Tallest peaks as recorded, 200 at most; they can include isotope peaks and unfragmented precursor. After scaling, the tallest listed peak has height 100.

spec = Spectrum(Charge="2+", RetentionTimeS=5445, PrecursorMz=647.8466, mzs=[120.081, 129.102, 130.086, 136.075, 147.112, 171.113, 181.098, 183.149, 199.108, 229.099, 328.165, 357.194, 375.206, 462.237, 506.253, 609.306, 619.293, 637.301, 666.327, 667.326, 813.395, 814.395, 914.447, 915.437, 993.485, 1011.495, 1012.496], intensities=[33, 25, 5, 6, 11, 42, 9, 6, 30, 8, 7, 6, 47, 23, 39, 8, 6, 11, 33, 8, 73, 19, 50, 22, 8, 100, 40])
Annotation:
1011.495  y9
813.395  y7
914.447  y8
375.206  y3
171.113  b2
1012.496  y9 13C
506.253  y9++
666.327  y6
120.081  immonium F
199.108  internal PT
129.102  y1-H2O
462.237  y4
814.395  y7 13C
147.112  y1
637.301  internal PTFGFS
181.098  internal PT-H2O
609.306  y5
229.099  internal PM
667.326  y6 13C
993.485  y9-H2O
357.194  y3-H2O
130.086  y1-NH3
Plausible peptides:
1. LGIPTFGFSPMK - 99%
Mods: none
Formula: C62H95N13O15S
Theoretical neutral mass: 1293.6791 Da
Precursor mass error: -0.4 ppm
Backbone bonds with an ion: 9 of 11
Protein match: Peptidase M20 dimerisation domain-containing protein (LOC101248259, A0A3Q7ISJ5)
Residues: 390-401
Stretches of unproven order: L1-G2, P10-M11

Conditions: This sample is of Solanum lycopersicum origin. Experimental condition: strain: Micro-Tom; material: stamens from 10 mm floral buds. enzyme=trypsin. Tandem mass spectra were obtained on Q Exactive.